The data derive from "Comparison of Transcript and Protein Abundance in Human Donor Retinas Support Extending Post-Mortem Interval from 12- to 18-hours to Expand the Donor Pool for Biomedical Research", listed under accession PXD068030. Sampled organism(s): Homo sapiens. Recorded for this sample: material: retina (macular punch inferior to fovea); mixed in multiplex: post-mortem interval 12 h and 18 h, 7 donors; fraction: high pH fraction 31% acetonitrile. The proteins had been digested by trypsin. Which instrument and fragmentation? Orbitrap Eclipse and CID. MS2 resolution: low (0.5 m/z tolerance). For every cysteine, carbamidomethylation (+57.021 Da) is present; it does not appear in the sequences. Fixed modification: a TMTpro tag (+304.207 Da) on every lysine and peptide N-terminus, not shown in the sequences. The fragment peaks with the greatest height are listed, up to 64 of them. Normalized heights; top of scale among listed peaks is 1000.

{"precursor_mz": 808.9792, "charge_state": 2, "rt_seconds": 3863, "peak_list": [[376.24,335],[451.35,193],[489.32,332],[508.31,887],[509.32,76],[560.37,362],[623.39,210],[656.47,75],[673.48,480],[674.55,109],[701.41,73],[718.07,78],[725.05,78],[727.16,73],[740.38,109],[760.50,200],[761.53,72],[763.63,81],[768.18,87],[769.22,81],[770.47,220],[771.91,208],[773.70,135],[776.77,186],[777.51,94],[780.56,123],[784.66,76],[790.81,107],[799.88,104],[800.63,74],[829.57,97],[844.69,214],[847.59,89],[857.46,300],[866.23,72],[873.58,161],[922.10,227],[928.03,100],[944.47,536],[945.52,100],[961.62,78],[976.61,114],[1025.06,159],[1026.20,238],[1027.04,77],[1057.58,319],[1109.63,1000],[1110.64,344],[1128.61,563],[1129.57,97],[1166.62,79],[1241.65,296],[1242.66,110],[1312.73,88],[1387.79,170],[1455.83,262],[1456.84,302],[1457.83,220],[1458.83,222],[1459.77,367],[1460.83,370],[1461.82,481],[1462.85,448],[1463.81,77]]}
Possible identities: {"AIALSSFDGK": "99%"}
PTMs: only the fixed ones
Elemental formula: C61[13C]14H123N13[15N]4O21
Theoretical neutral mass: 1615.9431 Da
Error: +0.5 ppm
Ion assignments: b8 (1109.63) | y2 (508.31) | y8 (1128.61) | y6 (944.47) | b4 (673.48) | b3 (560.37) | b8 M+1 (1110.64) | b1 (376.24) | b2 (489.32) | y7 (1057.58) | y5 (857.46) | y9 (1241.65) | y4 (770.47) | y3 (623.39) | b5 (760.50) | y1 (451.35) | b7-H2O (976.61) | y9 M+1 (1242.66) | b4 M+1 (674.55) | parent-H2O++ (799.88) | y6 M+1 (945.52) | b6-H2O (829.57) | y8 M+1 (1129.57) | b6 (847.59) | b9 (1166.62) | y2 M+1 (509.32) | b4-NH3 (656.47) | b5 M+1 (761.53)